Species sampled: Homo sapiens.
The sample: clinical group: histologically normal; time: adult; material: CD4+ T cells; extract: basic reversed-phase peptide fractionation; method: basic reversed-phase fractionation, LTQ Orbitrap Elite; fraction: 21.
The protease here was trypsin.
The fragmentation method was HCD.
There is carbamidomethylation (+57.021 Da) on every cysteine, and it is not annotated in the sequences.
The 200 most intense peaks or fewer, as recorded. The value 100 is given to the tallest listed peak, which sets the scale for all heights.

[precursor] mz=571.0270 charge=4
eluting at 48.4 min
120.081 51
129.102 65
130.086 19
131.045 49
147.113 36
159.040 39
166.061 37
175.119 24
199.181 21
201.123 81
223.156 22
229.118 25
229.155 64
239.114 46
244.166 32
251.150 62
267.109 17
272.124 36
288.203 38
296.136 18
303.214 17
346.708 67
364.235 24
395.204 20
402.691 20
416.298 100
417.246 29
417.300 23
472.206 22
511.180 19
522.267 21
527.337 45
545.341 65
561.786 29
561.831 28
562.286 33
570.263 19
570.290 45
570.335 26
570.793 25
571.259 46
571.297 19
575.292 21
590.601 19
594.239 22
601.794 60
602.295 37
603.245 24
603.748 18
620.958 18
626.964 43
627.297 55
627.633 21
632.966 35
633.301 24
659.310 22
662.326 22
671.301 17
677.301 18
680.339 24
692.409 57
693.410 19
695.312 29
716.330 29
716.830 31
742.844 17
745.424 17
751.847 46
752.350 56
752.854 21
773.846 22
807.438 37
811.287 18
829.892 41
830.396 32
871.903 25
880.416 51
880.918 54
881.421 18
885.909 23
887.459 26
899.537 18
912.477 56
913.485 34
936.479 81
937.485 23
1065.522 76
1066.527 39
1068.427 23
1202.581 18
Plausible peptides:
- [Carbamyl]-DLIHTGVANDHEEDFELRK (0.99)
Modifications: carbamylation on the N-terminus
Precursor error: +0.8 ppm
Share of listed intensity explained: 59%
Protein's organism: Homo sapiens
Measured neutral mass: 2280.079 Da
Residues whose order the peaks leave open: none
Fragment matches: y1 +K 147.11, y2 +R 303.21, y3 +L 416.30, y4 +E 545.34, y5 +F 692.41, y5^2+ 346.71, y6 +D 807.44, y7 +E 936.48, y8 +E 1065.52, y9 +H 1202.58, y9^2+ 601.79, y10^2+ +D 659.31, y11^2+ +N 716.33, y12^2+ +A 751.85, y14^2+ +GV 829.89, y15^2+ +T 880.42, y16^3+ +H 632.97, b1 +[Carbamyl]-D 159.04, b2 +L 272.12, b4 +IH 522.27, b6 +TG 680.34, y1-H2O 129.10, y1-NH3 130.09, y12-H2O^2+ 742.84, y15-NH3^2+ 871.90, b6-H2O 662.33, a1 131.05, int(IH-CO) 223.16, int(HT) 239.11, int(IH) 251.15, int(HE) 267.11, int(HTG) 296.14, int(LIH) 364.24, int(HTGV) 395.20, int(DHEE) 511.18, immonium F 120.08, y3 13C 417.30, y9^2+ 13C 602.30, y16^3+ 13C 633.30, y5 13C 693.41, y11^2+ 13C 716.83, y12^2+ 13C 752.35, y12^2+ 13C2 752.85, y14^2+ 13C 830.40, y15^2+ 13C 880.92, y15^2+ 13C2 881.42, y7 13C 937.49, y8 13C 1066.53